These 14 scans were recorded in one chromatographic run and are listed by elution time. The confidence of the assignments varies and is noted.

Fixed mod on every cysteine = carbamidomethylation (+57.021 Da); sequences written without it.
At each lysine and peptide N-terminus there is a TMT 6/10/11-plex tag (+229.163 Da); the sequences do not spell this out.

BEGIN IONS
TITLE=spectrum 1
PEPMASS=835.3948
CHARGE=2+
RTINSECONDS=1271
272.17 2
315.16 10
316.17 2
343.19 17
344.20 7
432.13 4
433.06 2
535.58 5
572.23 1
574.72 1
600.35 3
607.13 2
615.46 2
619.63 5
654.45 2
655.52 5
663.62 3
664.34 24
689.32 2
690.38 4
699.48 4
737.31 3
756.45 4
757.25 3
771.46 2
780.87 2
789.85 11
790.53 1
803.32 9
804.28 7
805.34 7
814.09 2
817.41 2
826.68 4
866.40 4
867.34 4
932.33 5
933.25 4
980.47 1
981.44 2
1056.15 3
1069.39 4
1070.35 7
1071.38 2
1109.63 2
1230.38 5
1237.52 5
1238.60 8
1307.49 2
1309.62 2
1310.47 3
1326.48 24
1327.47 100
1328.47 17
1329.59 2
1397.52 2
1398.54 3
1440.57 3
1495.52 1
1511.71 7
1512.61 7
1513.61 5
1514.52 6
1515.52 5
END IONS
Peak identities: y2+ +PR = 272.17, y3+ +C = 432.13, y5+ +QE = 689.32, y6+ +N = 803.32, y7+ +E = 932.33, y8+ +H = 1069.39, y10+ +PC = 1326.48, y10++ = 663.62, b1+ +L = 343.19, b3+ +PC = 600.35, b4+ +H = 737.31, b5+ +E = 866.40, b6+ +N = 980.47, b8+ +QE = 1237.52, b9+ +C = 1397.52, a1+ = 315.16
Candidate sequences:
1. LPCHENQECPR with an M+1 precursor	medium, 80%
2. LPCHEN[Deamidated]QECPR	very low, 10%
3. LPCHENQ[Deamidated]ECPR	very low, 5%
Either deamidation, or the instrument picked a heavier isotope.

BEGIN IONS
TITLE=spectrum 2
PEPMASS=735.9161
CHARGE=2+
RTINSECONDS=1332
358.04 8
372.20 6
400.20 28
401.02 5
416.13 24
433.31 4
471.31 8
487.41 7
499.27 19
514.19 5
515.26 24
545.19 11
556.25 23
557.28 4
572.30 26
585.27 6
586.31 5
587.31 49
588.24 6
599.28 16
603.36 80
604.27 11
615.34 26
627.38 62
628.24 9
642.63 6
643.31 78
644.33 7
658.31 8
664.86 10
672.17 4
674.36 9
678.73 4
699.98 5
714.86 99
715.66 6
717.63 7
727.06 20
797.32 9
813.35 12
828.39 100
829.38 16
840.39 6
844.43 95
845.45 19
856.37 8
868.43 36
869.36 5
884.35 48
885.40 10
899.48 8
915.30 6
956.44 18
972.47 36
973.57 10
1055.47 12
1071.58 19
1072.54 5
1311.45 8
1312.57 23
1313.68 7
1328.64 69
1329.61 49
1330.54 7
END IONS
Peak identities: y2+ +GK = 433.31, y4+ +P[Oxidation]G = 603.36, y5+ +A = 674.36, y7+ +PG = 828.39, y8+ +A = 899.48, y9+ +G = 956.44, y10+ +V = 1055.47, b2+ +GE = 416.13, b3+ +V = 515.26, b4+ +G = 572.30, b5+ +A = 643.31, b7+ +PG = 797.32, b8+ +A = 868.43, y4-H2O+ = 585.27, a3+ = 487.41, a5+ = 615.34, a8+ = 840.39, precursor-H2O++ = 727.06, y4+ 13C = 604.27, b5+ 13C = 644.33, y7+ 13C = 829.38, b8+ 13C = 869.36
Candidate sequences:
1. GEVGAPGAP[Oxidation]GGK	low, 60%
2. GEVGAP[Oxidation]GAPGGK	very low, 10%
Same sequence; the site is what is uncertain.

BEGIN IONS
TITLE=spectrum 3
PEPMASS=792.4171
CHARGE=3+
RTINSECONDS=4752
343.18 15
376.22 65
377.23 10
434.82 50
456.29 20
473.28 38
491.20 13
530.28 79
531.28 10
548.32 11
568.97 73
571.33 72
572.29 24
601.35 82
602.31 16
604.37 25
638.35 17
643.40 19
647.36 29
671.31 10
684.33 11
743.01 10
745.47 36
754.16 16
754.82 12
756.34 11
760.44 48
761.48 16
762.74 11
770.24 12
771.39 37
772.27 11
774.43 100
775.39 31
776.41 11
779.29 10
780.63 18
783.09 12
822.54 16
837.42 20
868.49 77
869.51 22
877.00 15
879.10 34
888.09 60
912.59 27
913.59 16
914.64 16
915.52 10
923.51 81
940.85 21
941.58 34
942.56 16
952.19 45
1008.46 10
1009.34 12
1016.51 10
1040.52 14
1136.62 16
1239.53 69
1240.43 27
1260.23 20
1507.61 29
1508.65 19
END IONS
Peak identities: y1+ +K = 376.22, y2+ +P = 473.28, y3+ +G = 530.28, y4+ +A = 601.35, y6+ +GI = 771.39, y7+ +P = 868.49, y7++ = 434.82, y10+ +PGN = 1136.62, y10++ = 568.97, y13++ +SGS = 684.33, y15++ +GN = 770.24, y21++ = 1016.51, b7+ = 837.42, b9+ +GN = 1008.46, b10++ +S = 548.32, b12+ +GS = 1239.53, b15+ +PGN = 1507.61, b15++ = 754.16, b18++ +PGI = 888.09, b19++ +A = 923.51, b20++ +G = 952.19, y2-NH3+ = 456.29, b15-H2O++ = 745.47, b17-H2O++ = 822.54, b18-H2O++ = 879.10, b19-H2O++ = 914.64, y1+ 13C = 377.23, y3+ 13C = 531.28, y4+ 13C = 602.31, y6+ 13C = 772.27, y7+ 13C = 869.51, b12+ 13C = 1240.43, b15+ 13C = 1508.65
Candidate sequences:
1. DGPP[Oxidation]GPAGNSGSPGNPGIAGPK	very low, 35%

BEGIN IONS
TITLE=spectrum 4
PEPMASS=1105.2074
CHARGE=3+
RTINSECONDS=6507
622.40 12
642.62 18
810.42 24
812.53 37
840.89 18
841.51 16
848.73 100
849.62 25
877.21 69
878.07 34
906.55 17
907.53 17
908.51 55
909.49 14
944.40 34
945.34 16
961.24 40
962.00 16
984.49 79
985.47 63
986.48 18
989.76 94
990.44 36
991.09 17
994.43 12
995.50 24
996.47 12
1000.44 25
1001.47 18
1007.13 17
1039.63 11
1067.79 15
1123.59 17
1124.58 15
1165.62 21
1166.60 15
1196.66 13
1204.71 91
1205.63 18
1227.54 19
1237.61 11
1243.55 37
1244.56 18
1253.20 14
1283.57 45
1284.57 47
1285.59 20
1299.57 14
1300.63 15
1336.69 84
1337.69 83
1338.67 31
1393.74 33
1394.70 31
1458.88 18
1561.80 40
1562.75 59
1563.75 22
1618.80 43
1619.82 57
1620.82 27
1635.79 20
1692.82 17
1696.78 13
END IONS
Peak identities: y10+ = 984.49, y13+ +P[Oxidation]GE = 1283.57, y17++ = 848.73, y18++ +G = 877.21, y20++ +PA = 961.24, y21++ +G = 989.76, y23++ +GV = 1067.79, b6+ = 810.42, b8+ +GQ = 995.50, b9+ +Q = 1123.59, b11+ +GG = 1237.61, b12+ +V = 1336.69, b13+ +G = 1393.74, b15+ +PA = 1561.80, b16+ +G = 1618.80, b23++ = 1165.62, b26++ +P[Oxidation]GP = 1299.57, b20-H2O++ = 1007.13, b8+ 13C = 996.47, b9+ 13C = 1124.58, b12+ 13C = 1337.69, b13+ 13C = 1394.70
Candidate sequences:
1. GPQGLQGQQGGVGPAGP[Oxidation]P[Oxidation]GEP[Oxidation]GEP[Oxidation]GPMGPIGSR	very low, 25%
2. GPQGLQGQQGGVGPAGP[Oxidation]P[Oxidation]GEP[Oxidation]GEPGPM[Oxidation]GPIGSR	very low, 5%
Same sequence; the site is what is uncertain.

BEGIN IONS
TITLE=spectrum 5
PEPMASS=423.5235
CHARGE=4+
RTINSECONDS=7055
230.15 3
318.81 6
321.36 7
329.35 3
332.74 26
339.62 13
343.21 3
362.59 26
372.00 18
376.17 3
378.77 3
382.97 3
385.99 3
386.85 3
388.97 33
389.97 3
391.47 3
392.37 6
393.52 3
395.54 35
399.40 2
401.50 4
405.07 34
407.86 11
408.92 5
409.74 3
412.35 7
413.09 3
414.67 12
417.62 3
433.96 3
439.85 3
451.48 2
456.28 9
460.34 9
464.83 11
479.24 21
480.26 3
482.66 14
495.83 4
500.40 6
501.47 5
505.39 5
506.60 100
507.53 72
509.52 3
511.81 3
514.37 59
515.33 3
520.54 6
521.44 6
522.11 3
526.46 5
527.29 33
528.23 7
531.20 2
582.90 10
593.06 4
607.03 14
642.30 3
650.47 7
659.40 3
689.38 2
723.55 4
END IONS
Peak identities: none made
Candidate sequences: unknown

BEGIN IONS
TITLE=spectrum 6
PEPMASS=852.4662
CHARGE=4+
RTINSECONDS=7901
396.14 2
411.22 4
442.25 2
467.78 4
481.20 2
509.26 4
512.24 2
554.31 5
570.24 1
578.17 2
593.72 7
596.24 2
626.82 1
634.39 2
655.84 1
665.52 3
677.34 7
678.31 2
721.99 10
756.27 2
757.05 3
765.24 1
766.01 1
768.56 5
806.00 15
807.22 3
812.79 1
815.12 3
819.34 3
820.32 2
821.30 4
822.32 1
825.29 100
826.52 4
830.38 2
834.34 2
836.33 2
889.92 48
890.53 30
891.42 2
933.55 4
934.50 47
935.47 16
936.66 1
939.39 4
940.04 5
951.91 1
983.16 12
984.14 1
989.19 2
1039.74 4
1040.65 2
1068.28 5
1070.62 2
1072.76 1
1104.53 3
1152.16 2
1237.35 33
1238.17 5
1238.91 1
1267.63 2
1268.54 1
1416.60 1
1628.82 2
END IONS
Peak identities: y16++ = 889.92, y16+++ = 593.72, y17++ +V = 939.39, y18++ +S = 983.16, y19++ +I = 1039.74, y20++ +G = 1068.28, y22++ +PA = 1152.16, y22+++ = 768.56, y24++ +P[Oxidation]G = 1237.35, y24+++ = 825.29, b4+ = 554.31, b7+ +PP[Oxidation]G = 821.30, b8+ +I = 934.50, b10+ +P[Oxidation]G = 1104.53, b14++ = 721.99, b16++ +SV = 815.12, b16-H2O++ = 806.00, b7+ 13C = 822.32, b8+ 13C = 935.47
Candidate sequences:
1. GPP[Oxidation]GPP[Oxidation]GIP[Oxidation]GPAGISVPGKP[Oxidation]GQQGLTGAP[Oxidation]GPR	very low, 35%

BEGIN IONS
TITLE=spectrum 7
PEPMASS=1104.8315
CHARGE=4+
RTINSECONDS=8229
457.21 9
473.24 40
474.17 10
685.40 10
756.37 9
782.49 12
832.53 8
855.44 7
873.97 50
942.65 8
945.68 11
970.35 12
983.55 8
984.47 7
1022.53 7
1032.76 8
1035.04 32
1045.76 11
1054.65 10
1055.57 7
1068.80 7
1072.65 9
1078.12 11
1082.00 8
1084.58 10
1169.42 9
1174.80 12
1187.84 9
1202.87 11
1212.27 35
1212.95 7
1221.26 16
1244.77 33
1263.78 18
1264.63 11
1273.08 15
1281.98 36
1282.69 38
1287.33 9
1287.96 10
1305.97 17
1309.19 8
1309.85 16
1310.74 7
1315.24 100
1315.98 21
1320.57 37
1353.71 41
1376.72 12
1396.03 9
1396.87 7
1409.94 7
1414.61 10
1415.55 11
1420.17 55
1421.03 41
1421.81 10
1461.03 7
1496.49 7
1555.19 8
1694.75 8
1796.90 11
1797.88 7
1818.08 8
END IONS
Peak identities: y2+ +PK = 473.24, y5+ +PLV = 782.49, y8+ +SSQ = 1084.58, y15+ = 1796.90, y21++ = 1263.78, y23++ +PE = 1376.72, y24+++ +R = 970.35, y30+++ = 1187.84, y33+++ +EAV = 1287.33, y34+++ +V = 1320.57, b2+ +QV = 457.21, b5+ +VEA = 756.37, b7+ +VQ = 983.55, b8+ +A = 1054.65, b13++ = 832.53, b15++ +PE = 945.68, b17++ +AE = 1045.76, b19++ +EE = 1174.80, b21+++ +RD = 873.97, b30+++ = 1169.42, b31+++ +Q = 1212.27, b33+++ +PL = 1281.98, b34+++ +V = 1315.24, y4+ or b4+ = 685.40, b26+++ or y17++ = 1035.04, y32+++ or b32+++ = 1244.77, b22++ or y35+++ = 1353.71, y2+ 13C = 474.17, b8+ 13C = 1055.57, y15+ 13C = 1797.88
Candidate sequences:
1. QVVEAVQAPVQERPEAEEERDSLGPEQTSSQPLVPK with an M+1 precursor	fairly high, 85%
Cleavages seen: 17 of 35

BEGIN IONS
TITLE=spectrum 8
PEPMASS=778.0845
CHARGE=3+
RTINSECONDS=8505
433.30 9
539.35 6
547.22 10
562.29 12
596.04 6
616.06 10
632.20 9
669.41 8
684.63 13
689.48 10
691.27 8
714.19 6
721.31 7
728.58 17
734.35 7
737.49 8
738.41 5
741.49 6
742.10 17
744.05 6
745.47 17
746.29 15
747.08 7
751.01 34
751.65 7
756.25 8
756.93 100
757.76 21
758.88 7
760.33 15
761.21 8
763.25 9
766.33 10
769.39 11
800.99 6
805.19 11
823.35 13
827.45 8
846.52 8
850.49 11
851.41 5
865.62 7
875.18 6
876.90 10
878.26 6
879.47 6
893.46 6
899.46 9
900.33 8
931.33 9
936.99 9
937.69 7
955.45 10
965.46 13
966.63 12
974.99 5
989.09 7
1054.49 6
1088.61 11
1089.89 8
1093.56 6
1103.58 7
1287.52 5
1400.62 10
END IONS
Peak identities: y2+ +GK = 433.30, y3+ +N = 547.22, y5+ +W[Trp->Kynurenin]L = 850.49, y6+ +D = 965.46, y7+ +Q = 1093.56, y8++ +H = 616.06, y9++ +M[Oxidation] = 689.48, b4+ = 632.20, b5+ +L = 745.47, b7+ +PI = 955.45, b10++ +M[Oxidation]HQ = 684.63, b11++ +D = 742.10, b13++ +W[Trp->Kynurenin]L = 893.46, y5+ 13C = 851.41
Candidate sequences:
1. SVSELPIM[Oxidation]HQDW[Trp->Kynurenin]LNGK	fairly high, 85%
Cleavages seen: 9 of 15

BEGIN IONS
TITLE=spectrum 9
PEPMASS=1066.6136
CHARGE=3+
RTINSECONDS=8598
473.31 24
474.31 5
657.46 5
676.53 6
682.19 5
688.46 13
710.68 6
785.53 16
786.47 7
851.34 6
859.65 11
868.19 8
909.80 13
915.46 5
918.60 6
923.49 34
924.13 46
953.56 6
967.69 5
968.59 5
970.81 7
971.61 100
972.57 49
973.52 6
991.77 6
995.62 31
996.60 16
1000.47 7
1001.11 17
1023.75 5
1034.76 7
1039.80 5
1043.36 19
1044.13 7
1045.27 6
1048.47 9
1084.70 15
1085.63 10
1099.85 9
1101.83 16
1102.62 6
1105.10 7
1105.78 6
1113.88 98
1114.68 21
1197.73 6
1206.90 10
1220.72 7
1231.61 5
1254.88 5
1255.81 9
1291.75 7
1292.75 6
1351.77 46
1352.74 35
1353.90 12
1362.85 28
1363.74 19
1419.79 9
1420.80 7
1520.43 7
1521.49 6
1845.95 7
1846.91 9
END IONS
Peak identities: y2+ +PK = 473.31, y4+ +SQ = 688.46, y7+ +PSV = 971.61, y8+ +L = 1084.70, y9+ +L = 1197.73, y10+ +G = 1254.88, y11+ +P = 1351.77, y11++ = 676.53, y20++ = 1101.83, y22++ +PL = 1206.90, b4+ = 657.46, b5+ +Q = 785.53, b7+ +PL = 995.62, b9+ +PQ = 1220.72, b10+ +A = 1291.75, b11+ +A = 1362.85, b11++ = 682.19, b12+ +G = 1419.79, b12++ = 710.68, b15++ +PSN = 859.65, b16+ +Q = 1845.95, b16++ = 923.49, b18++ +PG = 1000.47, b20++ +LL = 1113.88, b18-H2O++ = 991.77, a7+ = 967.69, b19-H2O++ or b19-NH3++ = 1048.47, y2+ 13C = 474.31, b5+ 13C = 786.47, y7+ 13C = 972.57, b7+ 13C = 996.60, y8+ 13C = 1085.63, b10+ 13C = 1292.75, y11+ 13C = 1352.74, b11+ 13C = 1363.74, b12+ 13C = 1420.80, b16+ 13C = 1846.91
Candidate sequences:
1. RATVQPLPQAAGPSNQPGLLPSVSQPK with an M+1 precursor	fairly high, 85%
2. RATVQPLPQAAGPSN[Deamidated]QPGLLPSVSQPK	very low, 5%
Either deamidation, or the instrument picked a heavier isotope.
Cleavages seen: 15 of 26

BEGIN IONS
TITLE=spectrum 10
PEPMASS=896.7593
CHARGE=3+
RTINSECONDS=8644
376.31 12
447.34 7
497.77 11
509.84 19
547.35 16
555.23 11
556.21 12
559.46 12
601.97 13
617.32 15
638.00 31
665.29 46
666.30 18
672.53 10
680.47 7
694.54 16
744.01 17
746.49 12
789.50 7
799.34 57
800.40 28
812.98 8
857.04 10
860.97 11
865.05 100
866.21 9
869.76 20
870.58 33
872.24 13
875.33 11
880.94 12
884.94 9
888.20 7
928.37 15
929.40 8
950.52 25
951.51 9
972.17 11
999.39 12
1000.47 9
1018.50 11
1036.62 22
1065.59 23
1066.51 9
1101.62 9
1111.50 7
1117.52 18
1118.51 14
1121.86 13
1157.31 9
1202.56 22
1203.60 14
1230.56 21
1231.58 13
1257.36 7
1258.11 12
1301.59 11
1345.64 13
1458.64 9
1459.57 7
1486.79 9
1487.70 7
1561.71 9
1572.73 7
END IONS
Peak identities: y4+ = 555.23, y6+ +PF = 799.34, y7+ +E = 928.37, y8+ +A = 999.39, y11++ +TDQ = 672.53, y12+ +D = 1458.64, b3+ +CFQ = 665.29, b6+ +PQQ = 1018.50, b6++ = 509.84, b7+ +V = 1117.52, b8+ +L = 1230.56, b9+ +D = 1345.64, b11+ +TD = 1561.71, b13++ +QA = 880.94, b19++ = 1257.36, b3+ 13C = 666.30, y6+ 13C = 800.40, y7+ 13C = 929.40, b7+ 13C = 1118.51, b8+ 13C = 1231.58, y12+ 13C = 1459.57
Candidate sequences:
1. CFQPQQVLDTDQAEPFNEHR	high, 99%
Cleavages seen: 11 of 19

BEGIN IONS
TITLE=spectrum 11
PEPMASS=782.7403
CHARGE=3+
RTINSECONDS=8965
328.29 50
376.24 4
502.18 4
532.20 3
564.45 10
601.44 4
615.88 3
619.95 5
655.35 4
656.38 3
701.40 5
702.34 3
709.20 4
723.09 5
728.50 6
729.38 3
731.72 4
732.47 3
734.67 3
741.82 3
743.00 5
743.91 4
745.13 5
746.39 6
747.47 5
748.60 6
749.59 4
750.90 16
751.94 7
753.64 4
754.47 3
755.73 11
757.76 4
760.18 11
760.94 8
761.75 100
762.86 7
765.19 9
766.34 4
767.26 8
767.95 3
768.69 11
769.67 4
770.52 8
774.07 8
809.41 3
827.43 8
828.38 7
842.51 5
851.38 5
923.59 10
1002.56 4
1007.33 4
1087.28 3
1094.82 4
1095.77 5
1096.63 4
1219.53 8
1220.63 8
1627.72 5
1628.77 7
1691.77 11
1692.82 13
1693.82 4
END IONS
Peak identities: y6+ = 655.35, y6++ = 328.29, y7+ +D = 770.52, y10++ +LM[Oxidation]P = 564.45, y13++ +W[Trp->Kynurenin]SD = 760.18, y17++ = 1002.56, b5+ = 827.43, b8+ +W[Trp->Kynurenin]SD = 1219.53, b12+ = 1691.77, b12+ 13C = 1692.82
Candidate sequences:
1. ILQQDW[Trp->Kynurenin]SDLM[Oxidation]PDPAGVRR	very low, 20%
2. ILQQDW[Trp->Kynurenin]SDLMP[Oxidation]DPAGVRR	very low, 15%
Same sequence; the site is what is uncertain.

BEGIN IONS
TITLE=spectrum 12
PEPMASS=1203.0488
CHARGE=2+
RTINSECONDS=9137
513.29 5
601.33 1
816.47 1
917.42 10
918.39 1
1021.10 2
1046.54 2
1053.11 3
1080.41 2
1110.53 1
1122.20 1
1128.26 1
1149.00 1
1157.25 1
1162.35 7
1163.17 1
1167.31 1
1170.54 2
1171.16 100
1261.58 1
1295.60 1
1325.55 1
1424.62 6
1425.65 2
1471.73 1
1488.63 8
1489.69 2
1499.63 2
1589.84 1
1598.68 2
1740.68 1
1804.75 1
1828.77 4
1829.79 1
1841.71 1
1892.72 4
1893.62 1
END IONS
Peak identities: y12+ = 1488.63, y15+ +AW[Dioxidation]D = 1892.72, y17++ +PD = 1053.11, b3+ +APD = 513.29, b6+ +AW[Dioxidation]D = 917.42, b7+ +Y = 1080.41, b11+ = 1499.63, b12+ +V = 1598.68, b6+ 13C = 918.39, y12+ 13C = 1489.69, y15+ 13C = 1893.62
Candidate sequences:
1. APDAW[Dioxidation]DYSQGFVNEEM[Oxidation]IR	fairly high, 85%
Cleavages seen: 6 of 17

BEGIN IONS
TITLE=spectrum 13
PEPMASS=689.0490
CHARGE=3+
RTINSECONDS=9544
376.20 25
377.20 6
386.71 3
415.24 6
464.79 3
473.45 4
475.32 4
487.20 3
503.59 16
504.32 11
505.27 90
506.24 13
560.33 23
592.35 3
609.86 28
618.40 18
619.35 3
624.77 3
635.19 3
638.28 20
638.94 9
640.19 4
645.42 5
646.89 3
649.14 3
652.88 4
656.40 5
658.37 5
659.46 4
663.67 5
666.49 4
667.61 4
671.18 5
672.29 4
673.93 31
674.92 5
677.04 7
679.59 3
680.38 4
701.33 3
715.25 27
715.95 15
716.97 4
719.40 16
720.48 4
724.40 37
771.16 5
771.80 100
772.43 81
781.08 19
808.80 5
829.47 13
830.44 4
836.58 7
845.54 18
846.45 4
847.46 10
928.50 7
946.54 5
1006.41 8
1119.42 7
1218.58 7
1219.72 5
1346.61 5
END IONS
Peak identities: none made
Candidate sequences: unidentified

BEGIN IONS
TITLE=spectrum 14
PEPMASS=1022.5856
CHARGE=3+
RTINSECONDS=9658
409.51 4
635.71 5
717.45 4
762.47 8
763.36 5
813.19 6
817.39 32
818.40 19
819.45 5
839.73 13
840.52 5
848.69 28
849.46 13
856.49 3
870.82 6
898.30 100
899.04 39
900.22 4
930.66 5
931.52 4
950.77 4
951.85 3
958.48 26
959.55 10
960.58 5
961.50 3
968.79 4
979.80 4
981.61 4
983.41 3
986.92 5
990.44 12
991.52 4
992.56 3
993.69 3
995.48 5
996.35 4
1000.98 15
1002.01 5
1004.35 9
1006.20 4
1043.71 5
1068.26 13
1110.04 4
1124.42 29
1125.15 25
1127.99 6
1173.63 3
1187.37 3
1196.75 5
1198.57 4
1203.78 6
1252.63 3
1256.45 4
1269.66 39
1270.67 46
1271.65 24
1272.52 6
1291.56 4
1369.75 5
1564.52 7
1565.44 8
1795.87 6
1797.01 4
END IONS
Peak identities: y5+ = 817.39, y6+ +I = 930.66, y9+ +PLE = 1269.66, b4+ = 856.49, b12++ = 813.19, b13++ +A = 848.69, b14++ +V = 898.30, b18++ = 1124.42, y9-NH3+ = 1252.63, b13-H2O++ or b4-NH3+ = 839.73, y5+ 13C = 818.40
Candidate sequences:
1. KTPATPSPEGVTAVPLEIPPCSK with an M+2 precursor	medium, 75%

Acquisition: Species of origin: Mus musculus. The study tests whether alternative complement pathway factor B (Cfb) is needed for sub-RPE deposit formation in Efemp1 R345W knock-in mice, a model with features of age-related macular degeneration. Eye proteomes from aged mice of different genotypes were compared by TMT11 multiplexed quantitative proteomics. All runs are fractions of one pooled labelled sample. Whole eyes minus lens; reduction, alkylation, ethanol-chloroform precipitation, trypsin digestion, TMT11 labelling, pooled, high-pH reversed-phase fractionation into 12 fractions, SPS-MS3 on Orbitrap Fusion Lumos. Proteolysis: trypsin. Instrument: Orbitrap Fusion Lumos; fragmentation: CID. Fragment m/z values are accurate only to about 0.5.